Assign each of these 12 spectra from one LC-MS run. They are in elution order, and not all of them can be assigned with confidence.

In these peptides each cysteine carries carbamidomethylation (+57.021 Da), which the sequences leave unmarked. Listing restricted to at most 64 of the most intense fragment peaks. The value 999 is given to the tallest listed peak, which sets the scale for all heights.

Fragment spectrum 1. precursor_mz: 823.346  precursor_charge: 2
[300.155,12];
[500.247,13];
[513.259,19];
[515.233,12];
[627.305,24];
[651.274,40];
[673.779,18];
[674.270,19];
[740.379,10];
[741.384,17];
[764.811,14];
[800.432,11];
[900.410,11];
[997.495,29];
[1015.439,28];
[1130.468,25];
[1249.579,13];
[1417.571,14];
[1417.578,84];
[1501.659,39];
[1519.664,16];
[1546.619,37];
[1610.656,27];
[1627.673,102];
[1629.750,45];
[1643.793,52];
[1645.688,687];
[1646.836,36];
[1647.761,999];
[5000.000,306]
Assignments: y4 at 513.259 | y5 +N at 627.305 | y6 +L at 740.379 | y7 +C at 900.410 | y8 +D at 1015.439 | y9 +D at 1130.468 | y11++ +TD at 673.779 | y12 +A at 1417.578 | y13 +E at 1546.619 | b3 +VEA at 300.155 | y13-H2O++ at 764.811 | p at 1645.688
Peptide: VEATDDDCLNSNHR [90%]
Molecular formula: C63H100N22O28S
Bonds covered: 9 of 13
Neutral mass: 1644.677 Da

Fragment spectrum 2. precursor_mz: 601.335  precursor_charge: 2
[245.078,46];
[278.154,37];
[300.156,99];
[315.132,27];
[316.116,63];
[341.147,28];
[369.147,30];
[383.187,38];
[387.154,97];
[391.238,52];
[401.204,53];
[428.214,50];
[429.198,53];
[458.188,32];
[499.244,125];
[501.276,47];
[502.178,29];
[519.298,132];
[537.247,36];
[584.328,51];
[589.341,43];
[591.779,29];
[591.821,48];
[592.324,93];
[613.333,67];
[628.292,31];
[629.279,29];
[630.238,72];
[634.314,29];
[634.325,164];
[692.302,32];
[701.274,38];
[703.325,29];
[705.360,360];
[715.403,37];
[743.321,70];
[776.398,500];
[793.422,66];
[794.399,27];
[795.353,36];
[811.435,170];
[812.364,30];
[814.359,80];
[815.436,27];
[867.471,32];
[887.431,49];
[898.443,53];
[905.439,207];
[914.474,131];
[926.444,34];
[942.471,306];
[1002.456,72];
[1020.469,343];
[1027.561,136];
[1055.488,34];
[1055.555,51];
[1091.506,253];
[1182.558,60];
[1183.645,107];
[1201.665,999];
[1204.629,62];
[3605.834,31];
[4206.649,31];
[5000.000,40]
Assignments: y3 +MIK at 391.238 | y5 +PT at 589.341 | b5 at 613.333 | b7 +PT at 811.435 | b8 +M at 942.471 | b9 +I at 1055.555 | b7-H2O at 793.422 | b7-NH3 at 794.399 | a8 at 914.474 | a9 at 1027.561 | p-H2O++ at 592.324 | p at 1201.665
Peptide: EVDRLPTMIK [90%]
Molecular formula: C52H92N14O16S
Bonds covered: 4 of 9
Neutral mass: 1200.655 Da

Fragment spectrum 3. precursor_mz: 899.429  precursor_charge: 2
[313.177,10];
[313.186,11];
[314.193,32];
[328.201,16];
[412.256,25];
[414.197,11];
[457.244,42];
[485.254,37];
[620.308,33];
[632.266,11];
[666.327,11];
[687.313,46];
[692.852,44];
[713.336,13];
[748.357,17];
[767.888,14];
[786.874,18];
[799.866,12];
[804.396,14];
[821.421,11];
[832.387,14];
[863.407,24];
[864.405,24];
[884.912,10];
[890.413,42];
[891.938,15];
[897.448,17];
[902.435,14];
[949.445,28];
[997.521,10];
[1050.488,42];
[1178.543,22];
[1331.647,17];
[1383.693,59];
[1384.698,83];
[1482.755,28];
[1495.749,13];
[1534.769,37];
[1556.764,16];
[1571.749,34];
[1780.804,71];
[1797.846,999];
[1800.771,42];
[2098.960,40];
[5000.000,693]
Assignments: y3 +YFR at 485.254 | y5 +SD at 687.313 | y7 +YV at 949.445 | y8 +T at 1050.488 | y9 +Q at 1178.543 | y12++ +QEY at 799.866 | b3 +AKQ at 328.201 | b4 +E at 457.244 | b5 +Y at 620.308 | b6 +Q at 748.357 | b7-NH3 at 832.387 | p-H2O++ at 890.413 | p at 1797.846
Peptide: AKQEYQTYVSDYFR [90%]
Molecular formula: C82H116N20O26
Bonds covered: 8 of 13
Neutral mass: 1796.843 Da

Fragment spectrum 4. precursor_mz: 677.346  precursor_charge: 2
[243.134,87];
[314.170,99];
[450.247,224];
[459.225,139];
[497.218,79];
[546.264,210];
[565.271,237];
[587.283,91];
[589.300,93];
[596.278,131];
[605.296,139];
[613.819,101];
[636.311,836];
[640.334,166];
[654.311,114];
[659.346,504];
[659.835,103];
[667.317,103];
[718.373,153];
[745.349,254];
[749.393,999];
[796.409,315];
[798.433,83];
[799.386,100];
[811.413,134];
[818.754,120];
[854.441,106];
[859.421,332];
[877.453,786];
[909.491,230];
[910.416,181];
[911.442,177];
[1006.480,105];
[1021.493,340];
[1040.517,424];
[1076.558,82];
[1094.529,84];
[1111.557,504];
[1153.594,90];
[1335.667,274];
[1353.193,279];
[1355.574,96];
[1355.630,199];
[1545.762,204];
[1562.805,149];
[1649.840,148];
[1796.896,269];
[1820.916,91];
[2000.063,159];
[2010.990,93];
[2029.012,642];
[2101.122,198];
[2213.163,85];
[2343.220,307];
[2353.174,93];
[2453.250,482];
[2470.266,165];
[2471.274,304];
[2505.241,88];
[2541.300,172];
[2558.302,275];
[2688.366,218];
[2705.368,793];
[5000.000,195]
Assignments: y3 +QFR at 450.247 | y4 +D at 565.271 | y5 +A at 636.311 | y6 +I at 749.393 | y7 +Q at 877.453 | y8 +Y at 1040.517 | y9 +A at 1111.557 | b2 +EL at 243.134 | b3 +A at 314.170 | b5 +YQ at 605.296 | b6 +I at 718.373 | y9-NH3 at 1094.529 | b4-H2O at 459.225 | b5-H2O at 587.283
Peptide: ELAYQIADQFR [99%]
Molecular formula: C61H92N16O19
Bonds covered: 7 of 10
Neutral mass: 1352.677 Da

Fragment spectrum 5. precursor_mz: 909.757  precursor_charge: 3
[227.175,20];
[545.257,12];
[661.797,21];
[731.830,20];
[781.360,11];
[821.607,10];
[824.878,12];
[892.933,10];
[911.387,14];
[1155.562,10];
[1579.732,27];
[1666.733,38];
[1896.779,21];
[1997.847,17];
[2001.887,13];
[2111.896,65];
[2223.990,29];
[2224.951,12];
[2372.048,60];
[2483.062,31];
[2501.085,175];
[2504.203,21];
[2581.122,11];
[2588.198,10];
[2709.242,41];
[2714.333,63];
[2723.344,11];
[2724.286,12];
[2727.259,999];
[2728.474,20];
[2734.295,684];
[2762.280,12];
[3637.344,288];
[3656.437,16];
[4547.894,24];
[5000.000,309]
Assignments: y15 at 1896.779 | y16 +T at 1997.847 | y17 +N at 2111.896 | y18 +L at 2224.951 | y19 +F at 2372.048 | y20 +E at 2501.085 | b2 +LI at 227.175 | b21 at 2581.122 | y20-H2O at 2483.062 | p at 2727.259
Peptide: LIEFLNTFHTDRTDDEQFNDEK [90%]
Molecular formula: C119H175N31O43
Bonds covered: 7 of 21
Neutral mass: 2726.249 Da

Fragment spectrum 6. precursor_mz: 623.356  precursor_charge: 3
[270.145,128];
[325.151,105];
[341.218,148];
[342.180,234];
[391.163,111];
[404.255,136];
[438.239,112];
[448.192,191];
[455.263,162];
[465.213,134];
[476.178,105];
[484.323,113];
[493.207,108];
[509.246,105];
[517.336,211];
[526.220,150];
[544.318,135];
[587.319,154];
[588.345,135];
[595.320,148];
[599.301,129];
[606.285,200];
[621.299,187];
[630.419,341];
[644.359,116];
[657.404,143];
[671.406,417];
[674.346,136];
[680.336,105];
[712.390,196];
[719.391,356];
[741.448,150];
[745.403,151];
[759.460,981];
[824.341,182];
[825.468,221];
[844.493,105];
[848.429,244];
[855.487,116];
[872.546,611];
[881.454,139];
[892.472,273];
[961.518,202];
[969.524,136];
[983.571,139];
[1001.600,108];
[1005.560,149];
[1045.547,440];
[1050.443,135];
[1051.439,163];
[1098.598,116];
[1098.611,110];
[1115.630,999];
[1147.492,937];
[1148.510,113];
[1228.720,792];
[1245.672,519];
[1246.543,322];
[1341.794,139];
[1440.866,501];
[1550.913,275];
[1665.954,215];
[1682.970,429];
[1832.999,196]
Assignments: y3 +KEK at 404.255 | y4 +L at 517.336 | y5 +L at 630.419 | y6 +E at 759.460 | y7 +L at 872.546 | y8 +E at 1001.600 | y9 +N at 1115.630 | y10 +I at 1228.720 | y11 +L at 1341.794 | y11++ at 671.406 | y12 +V at 1440.866 | y14 +NQ at 1682.970 | y6-H2O at 741.448 | y8-H2O at 983.571 | y9-NH3 at 1098.598 | y13-H2O at 1550.913 | y14-NH3 at 1665.954 | b5-H2O at 509.246 | QVL internal at 341.218 | NQV internal at 342.180 | NQVL internal at 455.263
Peptide: GQNQVLINELELLKEK [99%]
Molecular formula: C82H142N22O27
Bonds covered: 11 of 15
Neutral mass: 1867.046 Da

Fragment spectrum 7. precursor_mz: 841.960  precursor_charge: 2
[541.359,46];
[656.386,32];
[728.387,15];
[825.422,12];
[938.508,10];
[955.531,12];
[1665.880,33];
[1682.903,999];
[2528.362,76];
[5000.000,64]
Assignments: y4 at 541.359 | y5 +D at 656.386 | y8 +LAD at 955.531 | b6 at 728.387 | y7-NH3 at 825.422 | y8-NH3 at 938.508 | p at 1682.903
Peptide: NLINCLLADDLRPR [60%]
Neutral mass: 1681.905 Da

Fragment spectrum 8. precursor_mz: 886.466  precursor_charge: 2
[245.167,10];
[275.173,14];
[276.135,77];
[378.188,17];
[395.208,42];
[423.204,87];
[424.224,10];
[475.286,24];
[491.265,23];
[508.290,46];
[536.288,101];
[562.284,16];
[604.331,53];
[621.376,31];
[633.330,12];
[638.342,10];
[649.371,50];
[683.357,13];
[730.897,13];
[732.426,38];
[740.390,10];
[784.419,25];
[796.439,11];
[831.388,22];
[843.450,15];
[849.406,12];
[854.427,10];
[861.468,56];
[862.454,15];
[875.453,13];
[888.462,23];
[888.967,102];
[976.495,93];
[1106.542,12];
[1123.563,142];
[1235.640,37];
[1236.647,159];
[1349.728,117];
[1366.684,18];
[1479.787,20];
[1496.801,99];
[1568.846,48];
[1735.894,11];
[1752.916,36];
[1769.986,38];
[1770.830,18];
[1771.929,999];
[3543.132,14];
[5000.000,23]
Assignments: y2 +QK at 275.173 | y4 +SI at 475.286 | y5 +E at 604.331 | y6 +K at 732.426 | y7 +E at 861.468 | y8 +D at 976.495 | y9 +F at 1123.563 | y9++ at 562.284 | y10 +L at 1236.647 | y11 +I at 1349.728 | y12 +F at 1496.801 | y13++ +A at 784.419 | b3 +GFA at 276.135 | b4 +F at 423.204 | b5 +I at 536.288 | b6 +L at 649.371 | b7 +F at 796.439 | y7-H2O at 843.450 | y9-NH3 at 1106.542 | a4 at 395.208 | a5 at 508.290 | a6 at 621.376 | p at 1771.929
Peptide: GFAFILFDEKESIQK [99%]
Molecular formula: C84H126N18O24
Bonds covered: 11 of 14
Neutral mass: 1770.917 Da

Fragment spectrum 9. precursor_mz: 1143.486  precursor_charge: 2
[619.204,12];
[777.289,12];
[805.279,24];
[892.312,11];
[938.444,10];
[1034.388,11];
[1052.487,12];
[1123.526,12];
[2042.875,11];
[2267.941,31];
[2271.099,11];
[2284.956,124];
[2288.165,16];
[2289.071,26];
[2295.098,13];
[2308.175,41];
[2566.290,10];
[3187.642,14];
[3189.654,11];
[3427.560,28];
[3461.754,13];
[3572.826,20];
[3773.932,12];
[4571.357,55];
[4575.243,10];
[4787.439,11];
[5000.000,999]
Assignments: y8 at 938.444 | y9 +N at 1052.487 | y10 +A at 1123.526 | y18 at 2042.875 | b5 at 619.204 | b6 +W at 805.279 | b7 +S at 892.312 | b9 +AA at 1034.388 | a6 at 777.289
Peptide: DQMEDWSAAEANSFEDAIEK [90%]
Molecular formula: C96H140N24O39S
Bonds covered: 8 of 19
Neutral mass: 2284.957 Da

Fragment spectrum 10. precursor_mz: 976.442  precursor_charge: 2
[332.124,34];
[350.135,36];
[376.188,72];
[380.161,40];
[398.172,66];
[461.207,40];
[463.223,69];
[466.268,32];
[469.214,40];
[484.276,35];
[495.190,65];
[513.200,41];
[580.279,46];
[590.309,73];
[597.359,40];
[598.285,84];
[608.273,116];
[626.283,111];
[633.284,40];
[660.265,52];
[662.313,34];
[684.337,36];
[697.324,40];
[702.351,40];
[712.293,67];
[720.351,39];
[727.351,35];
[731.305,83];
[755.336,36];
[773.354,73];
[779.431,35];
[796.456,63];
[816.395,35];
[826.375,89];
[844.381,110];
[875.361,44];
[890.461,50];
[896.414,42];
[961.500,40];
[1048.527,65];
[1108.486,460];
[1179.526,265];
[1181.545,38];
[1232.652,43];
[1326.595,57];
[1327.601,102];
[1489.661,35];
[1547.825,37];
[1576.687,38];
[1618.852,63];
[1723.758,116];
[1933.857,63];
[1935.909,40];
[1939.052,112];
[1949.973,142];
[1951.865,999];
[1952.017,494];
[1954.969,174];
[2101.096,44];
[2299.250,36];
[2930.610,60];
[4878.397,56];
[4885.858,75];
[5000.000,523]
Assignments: y7 at 896.414 | y9 +PD at 1108.486 | y10 +A at 1179.526 | y11 +F at 1326.595 | y12 +Y at 1489.661 | y13 +S at 1576.687 | y14 +F at 1723.758 | b3 +IDF at 376.188 | b4 +S at 463.223 | b5 +Y at 626.283 | b6 +F at 773.354 | b7 +A at 844.381 | b5-H2O at 608.273 | b6-H2O at 755.336 | b7-H2O at 826.375 | a5 at 598.285 | a7 at 816.395 | p at 1951.865 | DFS-H2O internal at 332.124 | DFS internal at 350.135 | FSY-H2O internal at 380.161 | FSY internal at 398.172 | DFSY internal at 513.200
Peptide: IDFSYFAPDCFHFSAK [90%]
Molecular formula: C93H122N20O25S
Bonds covered: 7 of 15
Neutral mass: 1950.869 Da

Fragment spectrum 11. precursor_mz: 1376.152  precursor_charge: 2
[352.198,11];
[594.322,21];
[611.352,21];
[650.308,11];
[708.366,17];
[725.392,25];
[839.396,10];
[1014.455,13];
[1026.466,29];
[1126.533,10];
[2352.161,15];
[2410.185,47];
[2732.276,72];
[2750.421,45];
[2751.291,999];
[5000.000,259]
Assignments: y5 at 650.308 | y9 at 1026.466 | b5 at 611.352 | b6 +N at 725.392 | b3-H2O at 352.198 | b5-NH3 at 594.322 | b6-NH3 at 708.366 | p at 2751.291
Peptide: QIQQLNPEEICCIVSTTSCFAPR [60%]
Neutral mass: 2750.289 Da

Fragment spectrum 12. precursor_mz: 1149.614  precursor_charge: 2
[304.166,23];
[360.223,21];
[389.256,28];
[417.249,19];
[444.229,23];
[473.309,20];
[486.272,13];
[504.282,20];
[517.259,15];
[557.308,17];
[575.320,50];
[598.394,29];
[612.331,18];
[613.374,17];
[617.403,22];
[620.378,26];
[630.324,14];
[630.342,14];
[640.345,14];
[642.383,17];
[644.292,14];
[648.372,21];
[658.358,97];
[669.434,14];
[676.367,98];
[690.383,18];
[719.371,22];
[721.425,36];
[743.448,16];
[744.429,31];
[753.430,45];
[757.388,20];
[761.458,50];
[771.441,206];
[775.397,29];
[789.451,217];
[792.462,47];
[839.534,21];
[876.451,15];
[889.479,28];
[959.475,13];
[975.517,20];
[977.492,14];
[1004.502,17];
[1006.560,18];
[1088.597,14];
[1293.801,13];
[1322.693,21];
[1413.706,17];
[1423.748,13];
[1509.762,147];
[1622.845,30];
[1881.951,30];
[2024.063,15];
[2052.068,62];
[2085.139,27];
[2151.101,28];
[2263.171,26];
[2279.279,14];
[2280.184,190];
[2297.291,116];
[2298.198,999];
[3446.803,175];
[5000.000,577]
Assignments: y3 +NVK at 360.223 | y4 +L at 473.309 | y5 +F at 620.378 | y6 +T at 721.425 | y7 +A at 792.462 | y9 +DV at 1006.560 | y13 at 1509.762 | y14 +L at 1622.845 | y17 +SAT at 1881.951 | y19 +GL at 2052.068 | b3 +FVG at 304.166 | b4 +L at 417.249 | b5 +S at 504.282 | b6 +A at 575.320 | b7 +T at 676.367 | b8 +L at 789.451 | b5-H2O at 486.272 | b6-H2O at 557.308 | b7-H2O at 658.358 | b8-H2O at 771.441 | a4 at 389.256 | a7 at 648.372 | a8 at 761.458 | p at 2298.198
Peptide: FVGLSATLPNYEDVATFLNVK [99%]
Molecular formula: C107H164N24O32
Bonds covered: 13 of 20
Neutral mass: 2297.213 Da
Probably co-isolated: QFLEGSITTSFLDENPLLFK [z=2] - y5 at 617.403 | b7 at 775.397 | b8 at 876.451 | y8 at 975.517 | b9 at 977.492 | y9 at 1088.597 | y11 at 1322.693 | y12 at 1423.748 | y18 at 2024.063

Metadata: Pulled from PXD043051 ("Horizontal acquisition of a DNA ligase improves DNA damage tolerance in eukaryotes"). Taxon: Adineta vaga. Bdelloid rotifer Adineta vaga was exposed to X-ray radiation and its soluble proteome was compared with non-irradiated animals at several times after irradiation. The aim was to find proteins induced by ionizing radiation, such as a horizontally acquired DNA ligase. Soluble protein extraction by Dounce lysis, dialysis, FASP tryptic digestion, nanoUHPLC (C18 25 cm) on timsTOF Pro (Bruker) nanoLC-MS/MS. Recorded for this sample: material: whole animal soluble protein extract. Protein digestion was performed with trypsin. Analysis was carried out on timsTOF Pro.